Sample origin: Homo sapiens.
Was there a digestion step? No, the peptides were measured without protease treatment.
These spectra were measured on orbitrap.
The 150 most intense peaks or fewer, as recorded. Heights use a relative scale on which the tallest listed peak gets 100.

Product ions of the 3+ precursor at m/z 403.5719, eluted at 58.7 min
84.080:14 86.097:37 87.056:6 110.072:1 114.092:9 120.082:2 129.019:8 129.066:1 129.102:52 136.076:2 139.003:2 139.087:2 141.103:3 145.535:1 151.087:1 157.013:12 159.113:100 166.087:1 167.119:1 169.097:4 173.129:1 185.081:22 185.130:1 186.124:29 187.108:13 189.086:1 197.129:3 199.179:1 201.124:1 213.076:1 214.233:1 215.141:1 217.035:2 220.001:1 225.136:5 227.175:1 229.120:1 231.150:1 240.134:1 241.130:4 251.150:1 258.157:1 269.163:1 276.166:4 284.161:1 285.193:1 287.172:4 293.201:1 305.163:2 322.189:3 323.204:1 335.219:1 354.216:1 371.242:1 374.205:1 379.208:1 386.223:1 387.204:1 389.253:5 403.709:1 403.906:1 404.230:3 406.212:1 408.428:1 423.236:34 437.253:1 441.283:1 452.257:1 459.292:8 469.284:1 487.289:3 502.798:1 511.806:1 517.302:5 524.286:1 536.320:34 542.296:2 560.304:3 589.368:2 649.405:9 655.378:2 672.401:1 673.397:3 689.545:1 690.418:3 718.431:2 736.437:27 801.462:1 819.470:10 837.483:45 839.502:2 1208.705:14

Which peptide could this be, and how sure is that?
1. SVGKTSLITRF [99%]

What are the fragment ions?
* 166.087 = y1
* 322.189 = y2
* 423.236 = y3
* 536.320 = y4
* 649.405 = y5
* 736.437 = y6
* 837.483 = y7
* 511.806 = y9(2+)
* 187.108 = b2
* 560.304 = b6
* 305.163 = y2-NH3
* 406.212 = y3-NH3
* 718.431 = y6-H2O
* 819.470 = y7-H2O
* 502.798 = y9-H2O(2+)
* 169.097 = b2-H2O
* 354.216 = b4-H2O
* 542.296 = b6-H2O
* 655.378 = b7-H2O
* 159.113 = a2
* 1208.705 = parent
* 173.129 = internal SL-CO
* 186.124 = internal GK
* 189.086 = internal TS
* 197.129 = internal IT-H2O
* 199.179 = internal LI-CO
* 201.124 = internal SL
* 215.141 = internal IT
* 227.175 = internal LI
* 258.157 = internal TR
* 269.163 = internal GKT-H2O
* 285.193 = internal VGK
* 287.172 = internal GKT
* 371.242 = internal ITR
* 374.205 = internal GKTS
* 84.080 = imm. K-NH3
* 86.097 = imm. L/I
* 120.082 = imm. F

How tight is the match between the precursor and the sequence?
theoretical_mz=403.5714; error=+1.2 ppm.

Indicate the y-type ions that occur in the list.
y1, y2, y3, y4, y5, y6, y7 and y9.

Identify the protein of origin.
Ras-related protein Rab-6A (RAB6A, P20340), residues 23 to 33 (shared; other genes: 1).

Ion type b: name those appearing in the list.
b2 and b6.